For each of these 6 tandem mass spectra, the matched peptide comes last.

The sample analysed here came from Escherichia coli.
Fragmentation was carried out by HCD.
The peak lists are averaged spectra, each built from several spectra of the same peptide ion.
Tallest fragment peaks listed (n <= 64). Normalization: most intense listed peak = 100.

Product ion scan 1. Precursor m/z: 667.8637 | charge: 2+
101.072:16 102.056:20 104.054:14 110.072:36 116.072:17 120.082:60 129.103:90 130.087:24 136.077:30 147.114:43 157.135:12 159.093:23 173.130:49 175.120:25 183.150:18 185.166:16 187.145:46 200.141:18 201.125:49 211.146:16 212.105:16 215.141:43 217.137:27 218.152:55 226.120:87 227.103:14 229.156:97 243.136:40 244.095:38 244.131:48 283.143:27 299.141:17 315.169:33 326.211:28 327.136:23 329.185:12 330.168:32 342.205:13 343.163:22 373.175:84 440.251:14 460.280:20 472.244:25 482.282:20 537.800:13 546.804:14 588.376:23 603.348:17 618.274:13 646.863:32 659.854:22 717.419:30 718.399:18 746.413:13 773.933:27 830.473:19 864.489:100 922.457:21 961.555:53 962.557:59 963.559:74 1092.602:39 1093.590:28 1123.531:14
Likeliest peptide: [+42.0106]-SLEVFEKLEAK - almost certain
Interpreted peaks: 102.056 [a1] | 120.082 [Imm-F] | 129.103 [y1-H2O] | 130.087 [y1-NH3] | 147.114 [y1] | 200.141 [y2-H2O] | 201.125 [y2-NH3] | 215.141 [a2] | 218.152 [y2] | 243.136 [b2] | 329.185 [y3-H2O] | 330.168 [y3-NH3] | 342.205 [internal LEV] | 460.280 [y4] | 482.282 [y8(2+)] | 537.800 [y9-H2O(2+)] | 546.804 [y9(2+)] | 588.376 [y5] | 603.348 [y10(2+)] | 717.419 [y6] | 864.489 [y7] | 963.559 [y8] | 1092.602 [y9] | 1093.590 [y9 isotope]

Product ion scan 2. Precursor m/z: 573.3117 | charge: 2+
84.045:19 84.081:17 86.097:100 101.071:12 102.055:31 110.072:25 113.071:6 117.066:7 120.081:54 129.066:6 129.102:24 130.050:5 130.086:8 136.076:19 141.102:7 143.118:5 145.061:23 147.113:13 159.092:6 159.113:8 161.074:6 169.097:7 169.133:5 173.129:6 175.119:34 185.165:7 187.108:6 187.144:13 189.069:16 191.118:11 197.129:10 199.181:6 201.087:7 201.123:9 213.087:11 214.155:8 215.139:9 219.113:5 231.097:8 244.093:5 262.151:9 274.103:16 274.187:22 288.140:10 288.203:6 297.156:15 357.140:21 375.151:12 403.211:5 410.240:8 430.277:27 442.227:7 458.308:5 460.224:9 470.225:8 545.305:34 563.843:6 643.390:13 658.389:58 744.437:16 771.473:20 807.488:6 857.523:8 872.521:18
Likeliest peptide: SGETILDAALR - almost certain
Interpreted peaks: 84.045 [Imm-E-H2O] | 86.097 [Imm-L/I] | 102.055 [Imm-E] | 117.066 [a2] | 145.061 [b2] | 175.119 [y1] | 187.144 [internal TI-CO] | 197.129 [internal TI-H2O] | 213.087 [internal ET-H2O] | 215.139 [internal TI] | 231.097 [internal ET] | 274.103 [b3] | 288.203 [y2] | 357.140 [b4-H2O] | 375.151 [b4] | 430.277 [y4] | 470.225 [b5-H2O] | 545.305 [y5] | 658.389 [y6] | 771.473 [y7] | 872.521 [y8]

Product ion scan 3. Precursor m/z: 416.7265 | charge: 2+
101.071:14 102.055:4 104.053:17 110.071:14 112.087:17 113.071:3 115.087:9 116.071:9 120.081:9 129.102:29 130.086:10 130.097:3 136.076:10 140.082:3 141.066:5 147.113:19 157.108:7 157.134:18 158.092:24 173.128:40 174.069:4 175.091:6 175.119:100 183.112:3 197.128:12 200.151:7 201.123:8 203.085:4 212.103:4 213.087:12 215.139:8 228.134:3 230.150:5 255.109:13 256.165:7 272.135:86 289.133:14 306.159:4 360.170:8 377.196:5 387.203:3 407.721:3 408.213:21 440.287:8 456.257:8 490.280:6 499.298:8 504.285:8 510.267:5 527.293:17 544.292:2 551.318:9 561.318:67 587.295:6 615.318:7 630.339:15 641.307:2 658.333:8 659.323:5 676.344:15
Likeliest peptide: RN[+0.9840]ALAMR - almost certain
Interpreted peaks: 104.053 [Imm-M] | 112.087 [Imm-R-NH3] | 157.108 [y1-H2O] | 158.092 [y1-NH3] | 175.091 [internal AM-CO] | 175.119 [y1] | 203.085 [internal AM] | 255.109 [b2-NH3] | 256.165 [internal ALA] | 272.135 [b2] | 289.133 [y2-NH3] | 306.159 [y2] | 360.170 [y3-NH3] | 377.196 [y3] | 387.203 [internal ALAM] | 407.721 [precursor-H2O(2+)] | 408.213 [precursor-NH3(2+)] | 456.257 [b4] | 490.280 [y4] | 499.298 [a5] | 510.267 [b5-NH3] | 527.293 [b5] | 544.292 [y5-NH3] | 561.318 [y5] | 630.339 [a6] | 641.307 [b6-NH3] | 658.333 [b6] | 659.323 [y6-NH3] | 676.344 [y6]

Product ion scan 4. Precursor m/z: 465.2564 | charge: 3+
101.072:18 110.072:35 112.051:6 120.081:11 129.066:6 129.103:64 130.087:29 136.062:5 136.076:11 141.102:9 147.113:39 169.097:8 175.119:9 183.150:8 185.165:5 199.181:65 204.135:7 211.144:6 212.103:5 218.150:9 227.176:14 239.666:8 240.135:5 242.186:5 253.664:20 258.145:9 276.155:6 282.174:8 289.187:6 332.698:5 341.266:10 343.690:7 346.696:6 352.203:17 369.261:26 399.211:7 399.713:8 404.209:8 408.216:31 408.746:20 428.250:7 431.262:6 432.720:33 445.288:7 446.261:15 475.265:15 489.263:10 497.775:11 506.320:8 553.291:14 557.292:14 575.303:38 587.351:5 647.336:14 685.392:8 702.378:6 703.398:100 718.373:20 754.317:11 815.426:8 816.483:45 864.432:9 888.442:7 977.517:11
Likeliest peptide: RLVHGEDGLQAAK - almost certain
Interpreted peaks: 101.072 [Imm-Q] | 110.072 [Imm-H] | 129.103 [y1-H2O] | 130.087 [y1-NH3] | 147.113 [y1] | 218.150 [y2] | 253.664 [b4(2+)] | 282.174 [b5(2+)] | 289.187 [y3] | 341.266 [a3] | 346.696 [b6(2+)] | 369.261 [b3] | 404.209 [b7(2+)] | 432.720 [b8(2+)] | 489.263 [b9(2+)] | 506.320 [b4] | 553.291 [b10(2+)] | 587.351 [y6] | 702.378 [y7] | 864.432 [b8] | 888.442 [y9] | 977.517 [b9]

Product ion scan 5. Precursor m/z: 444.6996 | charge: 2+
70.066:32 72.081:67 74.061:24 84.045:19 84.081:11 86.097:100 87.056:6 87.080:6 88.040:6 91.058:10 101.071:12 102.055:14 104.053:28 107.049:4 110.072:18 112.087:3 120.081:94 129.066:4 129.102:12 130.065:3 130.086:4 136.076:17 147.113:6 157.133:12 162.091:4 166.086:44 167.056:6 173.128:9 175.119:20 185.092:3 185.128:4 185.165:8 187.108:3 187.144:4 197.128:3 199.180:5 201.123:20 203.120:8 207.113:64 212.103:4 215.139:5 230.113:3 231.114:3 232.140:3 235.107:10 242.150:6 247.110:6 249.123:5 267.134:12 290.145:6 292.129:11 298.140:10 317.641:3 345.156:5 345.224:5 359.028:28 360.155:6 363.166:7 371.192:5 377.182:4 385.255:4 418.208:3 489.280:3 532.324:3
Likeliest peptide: SFGAMQTF - almost certain
Interpreted peaks: 74.061 [Imm-T] | 84.045 [Imm-Q-NH3] | 101.071 [Imm-Q] | 104.053 [Imm-M] | 120.081 [Imm-F] | 166.086 [y1] | 207.113 [a2] | 235.107 [b2] | 249.123 [y2-H2O] | 267.134 [y2] | 292.129 [b3] | 345.156 [b4-H2O] | 363.166 [b4] | 377.182 [y3-H2O]

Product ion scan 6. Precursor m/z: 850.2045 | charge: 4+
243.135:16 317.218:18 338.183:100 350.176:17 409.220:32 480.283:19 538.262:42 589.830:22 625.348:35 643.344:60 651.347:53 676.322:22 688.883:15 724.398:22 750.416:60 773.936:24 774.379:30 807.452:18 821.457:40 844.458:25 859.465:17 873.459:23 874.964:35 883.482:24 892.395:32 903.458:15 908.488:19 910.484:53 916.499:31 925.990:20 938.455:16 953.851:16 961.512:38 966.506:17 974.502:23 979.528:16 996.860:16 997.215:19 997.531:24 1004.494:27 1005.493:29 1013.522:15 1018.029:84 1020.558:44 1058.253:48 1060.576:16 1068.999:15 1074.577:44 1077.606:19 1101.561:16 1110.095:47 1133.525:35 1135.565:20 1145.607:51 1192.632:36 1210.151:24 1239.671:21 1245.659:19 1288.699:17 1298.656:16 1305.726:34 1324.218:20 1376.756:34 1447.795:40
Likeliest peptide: SHLAELVASAKAAISQ[+0.9840]ASDVAALDNVRVEYLGK - almost certain
Interpreted peaks: 243.135 [internal EL] | 317.218 [y3] | 338.183 [b3] | 409.220 [b4] | 480.283 [y4] | 538.262 [b5] | 589.830 [b12(2+)] | 625.348 [b13(2+)] | 651.347 [b6] | 688.883 [y12(2+)] | 724.398 [y13(2+)] | 750.416 [b7] | 773.936 [y14(2+)] | 821.457 [b8] | 874.964 [y16(2+)] | 883.482 [y26(3+)] | 908.488 [b9] | 910.484 [y17(2+)] | 916.499 [y27(3+)] | 961.512 [b10-H2O] | 979.528 [b10] | 997.215 [y29(3+)] | 1060.576 [y9-NH3] | 1077.606 [y9] | 1101.561 [y21-H2O(2+)] | 1192.632 [y10] | 1210.151 [y23(2+)] | 1245.659 [y24(2+)] | 1288.699 [y11-NH3] | 1305.726 [y11] | 1376.756 [y12] | 1447.795 [y13]